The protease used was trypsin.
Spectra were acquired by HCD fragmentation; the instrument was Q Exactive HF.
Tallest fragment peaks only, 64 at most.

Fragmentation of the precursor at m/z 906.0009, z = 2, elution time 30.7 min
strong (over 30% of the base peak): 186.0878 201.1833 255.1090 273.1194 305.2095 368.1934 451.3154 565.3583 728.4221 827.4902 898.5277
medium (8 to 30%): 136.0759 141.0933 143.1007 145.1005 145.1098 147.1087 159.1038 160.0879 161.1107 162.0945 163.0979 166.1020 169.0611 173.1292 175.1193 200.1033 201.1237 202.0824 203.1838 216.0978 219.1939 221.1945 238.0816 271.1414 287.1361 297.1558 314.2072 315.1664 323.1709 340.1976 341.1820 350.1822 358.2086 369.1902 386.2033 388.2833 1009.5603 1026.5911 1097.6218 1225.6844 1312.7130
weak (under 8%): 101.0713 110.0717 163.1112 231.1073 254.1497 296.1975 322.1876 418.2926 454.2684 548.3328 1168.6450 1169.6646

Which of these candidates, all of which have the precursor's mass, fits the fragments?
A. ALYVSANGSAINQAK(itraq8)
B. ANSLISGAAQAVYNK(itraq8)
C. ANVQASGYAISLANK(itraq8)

The answer is B. The number of matched b and y ions is 1 for A, 13 for B and 3 for C.

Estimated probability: 0.99
Fragment assignments:
imm. Q	101.07
imm. Y	136.08
b2-17	169.06
int. SL-28	173.13
b2	186.09
int. AQ	200.10
int. SL	201.12
int. NS	202.08
int. SGA	216.10
b3-18	255.11
int. AAQ	271.14
b3	273.12
int. SGAA	287.14
int. SLI-18	296.20
int. NSL-18	297.16
tag ion	305.21
int. SLI	314.21
int. NSL	315.17
a4	358.21
b4-18	368.19
b4	386.20
y1	451.32
y2-17	548.33
y2	565.36
y3	728.42
y4	827.49
y5	898.53
y6-17	1009.56
y6	1026.59
y7	1097.62
y8	1168.65
y9	1225.68
y10	1312.71